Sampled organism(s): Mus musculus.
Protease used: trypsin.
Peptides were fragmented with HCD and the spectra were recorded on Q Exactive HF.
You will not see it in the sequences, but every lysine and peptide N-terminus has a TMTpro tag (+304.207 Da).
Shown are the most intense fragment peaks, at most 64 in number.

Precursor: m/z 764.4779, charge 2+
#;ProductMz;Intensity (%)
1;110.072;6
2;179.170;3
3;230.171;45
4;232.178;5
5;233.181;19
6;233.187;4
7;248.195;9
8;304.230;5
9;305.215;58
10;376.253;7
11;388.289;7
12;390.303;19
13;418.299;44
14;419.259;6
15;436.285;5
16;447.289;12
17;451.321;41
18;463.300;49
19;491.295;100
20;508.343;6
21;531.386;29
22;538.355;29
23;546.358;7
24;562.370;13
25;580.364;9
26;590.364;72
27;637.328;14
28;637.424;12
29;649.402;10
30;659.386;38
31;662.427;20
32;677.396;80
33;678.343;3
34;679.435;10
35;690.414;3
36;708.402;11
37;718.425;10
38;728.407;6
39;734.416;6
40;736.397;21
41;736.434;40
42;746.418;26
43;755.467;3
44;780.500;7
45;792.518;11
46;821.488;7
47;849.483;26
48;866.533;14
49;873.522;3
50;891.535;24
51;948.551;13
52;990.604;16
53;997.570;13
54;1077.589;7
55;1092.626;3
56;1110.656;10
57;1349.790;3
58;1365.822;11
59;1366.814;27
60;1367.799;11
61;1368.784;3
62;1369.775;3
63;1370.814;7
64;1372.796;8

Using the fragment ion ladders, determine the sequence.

A precursor at m/z 764.4779 with charge 2+ means a neutral mass of 1526.941 Da.

y ladder, starting at 19.018 for water plus a proton, read from the C-terminus:
y1 451.321: +432.303 = K(+304.21)
y2 538.355: +87.034 = S
y3 637.424: +99.069 = V
y5 866.533: +229.109 = a gap (could be Q + T, in either order)
y6 997.570: +131.037 = M
y7 1110.656: +113.086 = L/I
Subtracting the last y ion from MH+: 417.29 = L/I with the terminal +304.21

b ions in order from the N-terminus, measured from a proton (1.007):
b1 418.299: +417.292 = L/I with the terminal +304.21
b2 531.386: +113.087 = L/I
b3 662.427: +131.041 = M
b5 891.535: +229.108 = a gap (could be Q + T, in either order)
b6 990.604: +99.069 = V
How far from the last b ion to MH+ minus water? 519.33 = a gap (could be K(+304.21) + S, in either order)

These singly charged ions give only part of the sequence: LLM[229.108]VSK. Any L could be I.

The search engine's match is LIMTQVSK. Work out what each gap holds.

229.108 = TQ (calculated 229.106)
Peptide mass: 1526.935 Da (calculated).

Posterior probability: 99%
Interpreted peaks: 305.215 [tag ion]; 390.303 [a1]; 418.299 [b1]; 451.321 [y1]; 531.386 [b2]; 538.355 [y2]; 637.424 [y3]; 662.427 [b3]; 755.467 [precursor-H2O++]; 866.533 [y5]; 873.522 [b5-H2O]; 891.535 [b5]; 990.604 [b6]; 997.570 [y6]; 1110.656 [y7]